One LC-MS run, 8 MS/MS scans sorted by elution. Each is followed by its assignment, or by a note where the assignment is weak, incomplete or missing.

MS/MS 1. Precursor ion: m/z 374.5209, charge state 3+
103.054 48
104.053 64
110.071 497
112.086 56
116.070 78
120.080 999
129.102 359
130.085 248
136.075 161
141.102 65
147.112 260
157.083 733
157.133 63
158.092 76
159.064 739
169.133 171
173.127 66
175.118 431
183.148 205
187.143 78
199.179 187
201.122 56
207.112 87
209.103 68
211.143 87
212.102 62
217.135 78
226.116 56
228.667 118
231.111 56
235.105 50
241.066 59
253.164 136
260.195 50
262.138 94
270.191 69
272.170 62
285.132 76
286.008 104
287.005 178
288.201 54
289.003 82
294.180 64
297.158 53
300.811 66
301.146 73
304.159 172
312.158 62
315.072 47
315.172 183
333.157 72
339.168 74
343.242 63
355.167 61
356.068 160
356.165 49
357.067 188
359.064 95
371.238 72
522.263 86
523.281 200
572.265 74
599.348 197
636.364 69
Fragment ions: [(147.112, "y1 +K"), (262.138, "y2 +D"), (572.265, "y4 +FY"), (355.167, "y5++ +H"), (211.143, "b2 +PL"), (129.102, "y1-H2O"), (130.085, "y1-NH3"), (183.148, "a2"), (104.053, "immonium M"), (110.071, "immonium H"), (120.080, "immonium F"), (136.075, "immonium Y")]
Sequences that fit:
1. PLMAHFYDK (moderate, 65%)

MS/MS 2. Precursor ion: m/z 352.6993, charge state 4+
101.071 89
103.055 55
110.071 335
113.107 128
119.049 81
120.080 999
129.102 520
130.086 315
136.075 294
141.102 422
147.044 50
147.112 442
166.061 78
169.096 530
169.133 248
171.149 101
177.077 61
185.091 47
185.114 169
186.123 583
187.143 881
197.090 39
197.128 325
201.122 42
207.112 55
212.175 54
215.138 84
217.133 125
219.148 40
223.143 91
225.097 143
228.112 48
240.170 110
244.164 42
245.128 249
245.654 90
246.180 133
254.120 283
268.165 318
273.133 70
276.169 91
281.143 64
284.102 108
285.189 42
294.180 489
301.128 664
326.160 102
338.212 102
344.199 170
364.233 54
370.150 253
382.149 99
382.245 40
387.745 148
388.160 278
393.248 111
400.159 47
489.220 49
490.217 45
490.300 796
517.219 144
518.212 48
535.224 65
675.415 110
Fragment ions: [(147.112, "y1 +K"), (294.180, "y2 +F"), (393.248, "y3 +V"), (197.128, "y3++"), (490.300, "y4 +P"), (245.654, "y4++"), (675.415, "y5 +K(cam)"), (338.212, "y5++"), (387.745, "y6++ +V"), (301.128, "b2 +YH"), (388.160, "b3 +S"), (535.224, "b4 +F"), (129.102, "y1-H2O"), (130.086, "y1-NH3"), (276.169, "y2-H2O"), (370.150, "b3-H2O"), (517.219, "b4-H2O"), (273.133, "a2"), (225.097, "HS internal"), (285.189, "VK(cam) internal"), (382.245, "VK(cam)P internal"), (110.071, "immonium H"), (120.080, "immonium F"), (136.075, "immonium Y")]
Sequences that fit:
1. YHSFVVK(cam)PVFK (high, 90%)
PTMs: carbamidomethylation on K7

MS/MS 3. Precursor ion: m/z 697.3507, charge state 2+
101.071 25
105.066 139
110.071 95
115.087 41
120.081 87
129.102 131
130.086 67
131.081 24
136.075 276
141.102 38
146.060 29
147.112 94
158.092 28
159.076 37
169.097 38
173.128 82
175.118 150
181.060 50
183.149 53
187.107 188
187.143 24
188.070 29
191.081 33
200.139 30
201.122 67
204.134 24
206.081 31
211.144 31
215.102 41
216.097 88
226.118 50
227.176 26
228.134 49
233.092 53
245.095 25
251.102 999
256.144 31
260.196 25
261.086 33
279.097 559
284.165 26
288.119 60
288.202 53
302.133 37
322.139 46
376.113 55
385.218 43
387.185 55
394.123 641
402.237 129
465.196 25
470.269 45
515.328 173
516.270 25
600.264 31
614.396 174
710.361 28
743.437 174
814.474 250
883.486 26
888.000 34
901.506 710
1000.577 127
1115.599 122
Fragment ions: -
Sequences that fit: unknown

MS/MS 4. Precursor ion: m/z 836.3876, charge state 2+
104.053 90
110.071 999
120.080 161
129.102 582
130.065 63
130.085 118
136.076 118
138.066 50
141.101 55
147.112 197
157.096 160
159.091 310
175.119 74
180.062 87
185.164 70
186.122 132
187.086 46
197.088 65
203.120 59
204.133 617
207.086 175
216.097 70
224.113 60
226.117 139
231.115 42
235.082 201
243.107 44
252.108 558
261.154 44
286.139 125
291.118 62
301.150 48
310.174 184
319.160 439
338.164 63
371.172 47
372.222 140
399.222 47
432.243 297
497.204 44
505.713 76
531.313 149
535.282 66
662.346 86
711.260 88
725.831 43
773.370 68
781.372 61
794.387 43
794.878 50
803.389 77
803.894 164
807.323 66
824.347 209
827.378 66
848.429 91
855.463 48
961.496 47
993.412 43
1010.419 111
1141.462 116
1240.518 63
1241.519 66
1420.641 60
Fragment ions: [(147.112, "y1 +K"), (204.133, "y2 +G"), (319.160, "y3 +D"), (432.243, "y4 +I"), (531.313, "y5 +V"), (662.346, "y6 +M"), (848.429, "y7 +W"), (961.496, "y8 +L"), (252.108, "b2 +HN"), (711.260, "b6"), (824.347, "b7 +L"), (1010.419, "b8 +W"), (505.713, "b8++"), (1141.462, "b9 +M"), (1240.518, "b10 +V"), (129.102, "y1-H2O"), (130.085, "y1-NH3"), (186.122, "y2-H2O"), (301.150, "y3-H2O"), (235.082, "b2-NH3"), (807.323, "b7-NH3"), (993.412, "b8-NH3"), (497.204, "b8-NH3++"), (725.831, "b12-H2O++"), (224.113, "a2"), (827.378, "parent-H2O++"), (203.120, "MV-CO internal"), (216.097, "NT internal"), (231.115, "MV internal"), (286.139, "IDG internal"), (104.053, "immonium M"), (110.071, "immonium H"), (159.091, "immonium W"), (1241.519, "b10 iso1")]
Sequences that fit:
1. HNTAD(cam)DLWMVIDGK (very low, 35%)
2. HNTADD(cam)LWMVIDGK (very low, 35%)
Positional isomers that this scan does not fully resolve.

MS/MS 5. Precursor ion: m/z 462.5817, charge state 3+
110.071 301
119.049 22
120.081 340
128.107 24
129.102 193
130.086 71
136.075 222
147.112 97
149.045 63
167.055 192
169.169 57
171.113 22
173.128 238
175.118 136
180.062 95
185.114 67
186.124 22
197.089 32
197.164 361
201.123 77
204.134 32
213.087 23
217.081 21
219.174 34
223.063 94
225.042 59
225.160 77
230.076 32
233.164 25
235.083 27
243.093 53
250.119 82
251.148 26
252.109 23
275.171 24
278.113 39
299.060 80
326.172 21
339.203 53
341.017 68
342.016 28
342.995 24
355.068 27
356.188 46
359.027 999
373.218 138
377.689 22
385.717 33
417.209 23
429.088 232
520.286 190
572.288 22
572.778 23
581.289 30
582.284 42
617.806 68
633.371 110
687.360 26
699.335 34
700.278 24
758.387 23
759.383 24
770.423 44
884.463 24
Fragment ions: [(175.118, "y1 +R"), (373.218, "y3 +PT"), (520.286, "y4 +F"), (633.371, "y5 +L"), (770.423, "y6 +H"), (385.717, "y6++"), (884.463, "y7 +N"), (581.289, "y9++ +NY"), (225.160, "b2 +(+26)-VV"), (339.203, "b3 +N"), (356.188, "y3-NH3"), (572.288, "y9-H2O++"), (572.778, "y9-NH3++"), (197.164, "a2"), (110.071, "immonium H"), (120.081, "immonium F"), (136.075, "immonium Y")]
Sequences that fit:
1. (+26)-VVNYNHLFPTR (high, 85%)
PTMs: an acetaldehyde adduct on the N-terminus

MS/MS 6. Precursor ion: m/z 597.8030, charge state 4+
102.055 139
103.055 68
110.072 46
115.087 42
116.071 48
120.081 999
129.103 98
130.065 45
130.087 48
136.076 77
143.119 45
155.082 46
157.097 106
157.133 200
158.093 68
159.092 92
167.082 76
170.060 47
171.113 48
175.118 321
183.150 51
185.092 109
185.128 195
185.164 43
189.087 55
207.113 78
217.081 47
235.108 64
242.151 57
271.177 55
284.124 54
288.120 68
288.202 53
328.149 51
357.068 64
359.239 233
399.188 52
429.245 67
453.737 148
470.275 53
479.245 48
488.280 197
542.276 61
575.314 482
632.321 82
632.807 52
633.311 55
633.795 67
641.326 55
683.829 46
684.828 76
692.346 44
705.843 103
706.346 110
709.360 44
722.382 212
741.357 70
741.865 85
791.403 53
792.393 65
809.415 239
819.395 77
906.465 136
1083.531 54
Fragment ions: [(741.865, "y13++"), (792.393, "y14++ +T"), (706.346, "b6"), (906.465, "b8 +VT"), (185.092, "b2-H2O"), (102.055, "immonium E"), (110.072, "immonium H"), (120.081, "immonium F")]
Sequences that fit:
1. TTDQFLVTAAFSVFEHLFDSL (low, 50%)

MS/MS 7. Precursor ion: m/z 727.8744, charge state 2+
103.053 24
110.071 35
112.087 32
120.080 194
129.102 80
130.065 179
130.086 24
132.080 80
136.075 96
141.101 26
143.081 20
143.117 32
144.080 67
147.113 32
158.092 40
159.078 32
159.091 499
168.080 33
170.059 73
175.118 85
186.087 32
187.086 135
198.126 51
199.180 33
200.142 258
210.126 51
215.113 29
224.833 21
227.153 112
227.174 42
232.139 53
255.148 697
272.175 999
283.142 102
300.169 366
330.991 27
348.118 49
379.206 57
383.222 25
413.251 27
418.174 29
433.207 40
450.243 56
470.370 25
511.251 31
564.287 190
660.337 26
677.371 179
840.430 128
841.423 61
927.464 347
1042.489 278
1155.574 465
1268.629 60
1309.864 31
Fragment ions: [(175.118, "y1 +R"), (232.139, "y2 +G"), (379.206, "y3 +F"), (450.243, "y4 +A"), (564.287, "y5 +N"), (677.371, "y6 +I"), (840.430, "y7 +Y"), (927.464, "y8 +S"), (1042.489, "y9 +D"), (1155.574, "y10 +L"), (300.169, "b2 +WL"), (413.251, "b3 +L"), (158.092, "y1-NH3"), (215.113, "y2-NH3"), (660.337, "y6-NH3"), (272.175, "a2"), (186.087, "NA internal"), (199.180, "LL-CO internal"), (227.174, "LL internal"), (112.087, "immonium R-NH3"), (120.080, "immonium F"), (136.075, "immonium Y"), (159.091, "immonium W")]
Sequences that fit:
1. WLLDSYINAFGR (very high, 99%)
PTMs: none

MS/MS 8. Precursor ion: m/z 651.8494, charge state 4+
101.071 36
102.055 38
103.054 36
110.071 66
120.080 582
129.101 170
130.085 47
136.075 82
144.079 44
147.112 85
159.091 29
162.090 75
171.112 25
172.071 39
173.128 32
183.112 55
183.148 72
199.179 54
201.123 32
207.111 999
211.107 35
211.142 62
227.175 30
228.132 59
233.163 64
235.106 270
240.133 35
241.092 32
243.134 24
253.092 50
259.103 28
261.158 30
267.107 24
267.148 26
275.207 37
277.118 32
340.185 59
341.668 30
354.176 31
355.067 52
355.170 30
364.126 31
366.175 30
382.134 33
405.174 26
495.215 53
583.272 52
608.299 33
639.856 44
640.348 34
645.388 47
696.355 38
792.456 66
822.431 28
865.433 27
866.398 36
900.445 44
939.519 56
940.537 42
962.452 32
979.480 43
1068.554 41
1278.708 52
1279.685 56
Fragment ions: [(147.112, "y1 +K"), (275.207, "y2 +K"), (645.388, "y5 +EQL"), (792.456, "y6 +F"), (939.519, "y7 +F"), (1068.554, "y8 +E"), (1278.708, "y10 +PL"), (639.856, "y10++"), (822.431, "y13++ +HDI"), (235.106, "b2 +SF"), (129.101, "y1-H2O"), (130.085, "y1-NH3"), (207.111, "a2"), (172.071, "NG internal"), (173.128, "SI-CO internal"), (183.112, "SI-H2O internal"), (183.148, "IP-CO internal"), (199.179, "II-CO internal"), (201.123, "SI internal"), (211.142, "IP internal"), (227.175, "II internal"), (228.132, "LN internal"), (233.163, "FL-CO internal"), (241.092, "NGS-H2O internal"), (243.134, "IE internal"), (253.092, "HD internal"), (259.103, "NGS internal"), (261.158, "FL internal"), (267.107, "EH internal"), (277.118, "EF internal"), (340.185, "PLE internal"), (364.126, "EHD-H2O internal"), (366.175, "HDI internal"), (382.134, "EHD internal"), (405.174, "FEQ internal"), (495.215, "IEHD internal"), (101.071, "immonium Q"), (102.055, "immonium E"), (110.071, "immonium H"), (120.080, "immonium F")]
Sequences that fit:
1. SFLNGSIIEHDIPLEFFEQLKK (high, 90%)
PTMs: none

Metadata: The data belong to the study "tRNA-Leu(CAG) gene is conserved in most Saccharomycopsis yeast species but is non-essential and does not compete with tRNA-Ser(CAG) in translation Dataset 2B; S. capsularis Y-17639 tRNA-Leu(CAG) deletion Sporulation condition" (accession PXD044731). The sample comes from Saccharomycopsis capsularis. Cells scraped from YM agar after 24 days; Preomics iST lysis, LysC/trypsin digestion, optional iST fractionation; C18 nanoLC (60 or 180 min gradient) on Q Exactive, data-dependent top-12 HCD. Peptides were produced with trypsin as the protease. Note that the data were acquired on Q Exactive with HCD fragmentation.